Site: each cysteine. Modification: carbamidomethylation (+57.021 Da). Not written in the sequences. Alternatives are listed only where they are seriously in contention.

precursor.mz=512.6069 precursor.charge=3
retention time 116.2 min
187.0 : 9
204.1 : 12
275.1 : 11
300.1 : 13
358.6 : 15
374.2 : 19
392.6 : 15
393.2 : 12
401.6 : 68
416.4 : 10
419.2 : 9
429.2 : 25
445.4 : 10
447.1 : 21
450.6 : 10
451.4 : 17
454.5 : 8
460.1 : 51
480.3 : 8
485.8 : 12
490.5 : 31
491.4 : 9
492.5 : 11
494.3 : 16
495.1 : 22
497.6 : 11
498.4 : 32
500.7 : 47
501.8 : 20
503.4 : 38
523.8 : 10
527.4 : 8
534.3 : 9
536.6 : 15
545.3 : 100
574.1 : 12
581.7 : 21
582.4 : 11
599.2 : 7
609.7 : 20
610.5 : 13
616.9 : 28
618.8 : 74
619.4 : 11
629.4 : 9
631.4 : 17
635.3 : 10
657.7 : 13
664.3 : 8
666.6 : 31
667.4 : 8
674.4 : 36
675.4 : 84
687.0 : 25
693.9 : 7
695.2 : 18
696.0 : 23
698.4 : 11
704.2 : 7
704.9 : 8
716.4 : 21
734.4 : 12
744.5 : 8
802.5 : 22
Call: ADLFSTVQEK(carb)VAGK
Estimated confidence: 90%
Next best: n/a
PTMs: carbamylation on K10; Molecular formula: C67H110N18O23; Share of listed intensity explained: 46%; Bonds covered: 10 of 13; Protein match: Phosphate acetyltransferase (pta, P39646); Observed mass: 1534.799 Da; Residues the ladder does not order: A1-D2, F4-S5, G13-K14
Peaks accounted for: 204.1 (y2), 275.1 (y3), 374.2 (y4), 545.3 (y5), 674.4 (y6), 802.5 (y7), 401.6 (y7++), 451.4 (y8++), 618.8 (y11++), 675.4 (y12++), 187.0 (b2), 300.1 (b3), 534.3 (b5), 635.3 (b6), 734.4 (b7), 581.7 (b10++), 631.4 (b11++), 429.2 (b4-H2O), 419.2 (a4), 666.6 (b12++ or y12-H2O++)

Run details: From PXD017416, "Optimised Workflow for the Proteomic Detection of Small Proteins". The sample originates from Bacillus subtilis subsp. subtilis str. 168. Conditions of this sample: strain: 168 trp+; material: cells; extract: Lys-C digest; method: LTQ Orbitrap Elite, CID. Frag. method: CID. Fragment masses are of low resolution, good to about 0.5 m/z.